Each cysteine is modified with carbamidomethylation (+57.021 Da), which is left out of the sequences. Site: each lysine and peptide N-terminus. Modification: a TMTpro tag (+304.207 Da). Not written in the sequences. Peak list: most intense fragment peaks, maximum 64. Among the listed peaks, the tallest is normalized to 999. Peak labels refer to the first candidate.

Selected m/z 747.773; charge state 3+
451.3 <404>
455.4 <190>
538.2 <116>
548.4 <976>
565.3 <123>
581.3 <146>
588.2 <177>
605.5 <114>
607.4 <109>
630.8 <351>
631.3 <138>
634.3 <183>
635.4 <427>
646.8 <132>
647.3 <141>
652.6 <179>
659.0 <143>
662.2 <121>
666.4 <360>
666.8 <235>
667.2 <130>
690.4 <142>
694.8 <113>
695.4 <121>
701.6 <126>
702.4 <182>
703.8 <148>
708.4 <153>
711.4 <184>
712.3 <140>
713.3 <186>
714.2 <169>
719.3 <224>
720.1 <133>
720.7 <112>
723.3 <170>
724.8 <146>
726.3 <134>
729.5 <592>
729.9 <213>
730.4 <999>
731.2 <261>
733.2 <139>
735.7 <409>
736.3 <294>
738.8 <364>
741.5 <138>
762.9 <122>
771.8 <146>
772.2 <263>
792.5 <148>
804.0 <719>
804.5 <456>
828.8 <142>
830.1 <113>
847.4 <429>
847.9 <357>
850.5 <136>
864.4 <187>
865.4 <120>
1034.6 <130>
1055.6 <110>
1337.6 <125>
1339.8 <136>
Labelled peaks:
ion	m/z
y1 +K	451.3
y2 +P	548.4
y3 +S	635.4
y8^2	581.3
b10^2	690.4
b12^2 +NL	804.0
b13^2 +S	847.4
b11-18^2	738.8
Putative peptide: INNFSLSIVSNLSPK
ID confidence: 90%
Modifications: only the fixed ones; Share of listed intensity explained: 24%; Backbone bonds with an ion: 5 of 14; Source protein: FAST kinase domain-containing protein 3, mitochondrial (FASTKD3, Q14CZ7); Taxon: Homo sapiens; Measured neutral mass: 2240.297 Da; Residues whose order the peaks leave open: I1-S7, I8-S10, N11-L12

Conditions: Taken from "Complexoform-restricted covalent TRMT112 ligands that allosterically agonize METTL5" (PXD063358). Material from Homo sapiens was analysed. Chemical proteomic (activity-based protein profiling) study of bicyclopyrrolidine acrylamide stereoprobes to find proteins they engage stereoselectively in human cancer cells, leading to a TRMT112 ligand that acts only in the METTL5 complex. These runs are fractions of one TMT multiplex from protein-directed ABPP in Ramos cells pretreated with non-alkyne competitors or DMSO and then with stereomatched alkyne probes. Protein cleavage by trypsin. Fragmentation technique: CID. Fragment m/z values are accurate only to about 0.5.